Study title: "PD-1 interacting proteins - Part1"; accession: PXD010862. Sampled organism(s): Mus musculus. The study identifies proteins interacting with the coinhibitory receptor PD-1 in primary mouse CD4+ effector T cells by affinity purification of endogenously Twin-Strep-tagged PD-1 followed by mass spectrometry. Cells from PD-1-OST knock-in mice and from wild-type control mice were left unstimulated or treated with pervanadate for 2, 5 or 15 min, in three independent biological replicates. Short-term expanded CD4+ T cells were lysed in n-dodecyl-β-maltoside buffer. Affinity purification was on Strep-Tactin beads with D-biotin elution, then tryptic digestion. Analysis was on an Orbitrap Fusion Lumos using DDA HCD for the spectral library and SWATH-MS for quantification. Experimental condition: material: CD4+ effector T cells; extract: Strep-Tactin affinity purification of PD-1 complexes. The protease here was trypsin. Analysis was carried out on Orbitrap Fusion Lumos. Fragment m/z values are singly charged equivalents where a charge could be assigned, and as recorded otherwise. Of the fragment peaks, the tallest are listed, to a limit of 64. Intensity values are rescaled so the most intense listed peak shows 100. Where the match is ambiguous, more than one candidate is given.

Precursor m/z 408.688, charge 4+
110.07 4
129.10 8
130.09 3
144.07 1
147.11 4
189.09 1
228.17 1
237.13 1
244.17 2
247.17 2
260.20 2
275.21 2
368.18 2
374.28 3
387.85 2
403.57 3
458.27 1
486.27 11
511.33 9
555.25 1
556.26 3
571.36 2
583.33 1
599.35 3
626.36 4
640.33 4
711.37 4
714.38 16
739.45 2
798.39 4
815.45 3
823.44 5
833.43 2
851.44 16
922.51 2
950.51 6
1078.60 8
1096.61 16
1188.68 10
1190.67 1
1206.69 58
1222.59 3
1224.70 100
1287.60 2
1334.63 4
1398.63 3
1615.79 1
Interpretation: DTQAM[+15.9949]KEM[+15.9949]HFHPK
Match probability: 0.90
Calculated mass: 1630.7232 Da
Matched intensity: 8%
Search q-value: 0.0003
Neutral mass: 1630.723 Da
Fragment matches: 110.07 (Imm-H); 129.10 (y1-H2O); 130.09 (y1-NH3); 147.11 (y1); 189.09 (a2); 244.17 (y2); 1287.60 (y10); 1398.63 (y11-NH3)